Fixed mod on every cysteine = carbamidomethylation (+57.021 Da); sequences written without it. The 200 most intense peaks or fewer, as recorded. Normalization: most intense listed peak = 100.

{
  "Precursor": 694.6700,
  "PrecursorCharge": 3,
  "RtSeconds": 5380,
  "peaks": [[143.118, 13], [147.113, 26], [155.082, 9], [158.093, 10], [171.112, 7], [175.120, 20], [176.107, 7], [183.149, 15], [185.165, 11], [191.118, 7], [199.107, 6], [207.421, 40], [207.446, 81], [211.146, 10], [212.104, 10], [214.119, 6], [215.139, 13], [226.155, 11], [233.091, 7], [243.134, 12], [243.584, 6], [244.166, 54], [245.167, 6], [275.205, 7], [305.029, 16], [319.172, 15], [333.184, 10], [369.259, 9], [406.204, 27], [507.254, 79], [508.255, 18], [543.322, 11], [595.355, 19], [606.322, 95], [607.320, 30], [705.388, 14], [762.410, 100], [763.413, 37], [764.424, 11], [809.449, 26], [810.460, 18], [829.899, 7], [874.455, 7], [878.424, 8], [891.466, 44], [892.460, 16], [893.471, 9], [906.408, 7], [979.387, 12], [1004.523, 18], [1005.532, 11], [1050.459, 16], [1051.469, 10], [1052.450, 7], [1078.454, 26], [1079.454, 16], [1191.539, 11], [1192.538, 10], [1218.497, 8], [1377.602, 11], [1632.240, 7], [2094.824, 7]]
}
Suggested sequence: GDSGGPLVCGGVLEGVVTSGSR and a sodium ion in place of a proton (+21.982 Da), position not fixed by the fragments, probability 40% / something else, probability 60%
Precursor neutral mass: 2080.988 Da
Matched peaks: 155.082 [int. GP], 158.093 [y1-NH3], 175.120 [y1], 212.104 [int. GGP], 214.119 [int. GGV], 215.139 [int. LE-CO], 243.134 [int. LE], 319.172 [y3], 406.204 [y4], 507.254 [y5], 508.255 [y5 M+1], 606.322 [y6], 607.320 [y6 M+1], 705.388 [y7], 762.410 [y8], 763.413 [y8 M+1], 891.466 [y9], 979.387 [b11], 1004.523 [y10], 1005.532 [y10 M+1], 1050.459 [a12], 1051.469 [a12 M+1], 1078.454 [b12], 1079.454 [b12 M+1], 1191.539 [b13], 1192.538 [b13 M+1], 1377.602 [b15]

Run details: Species listed for the study: Homo sapiens and Mus musculus. Sample conditions: clinical group: no history of neurological disease; material: cerebrospinal fluid. The protease here was trypsin. Acquisition: HCD on Q Exactive.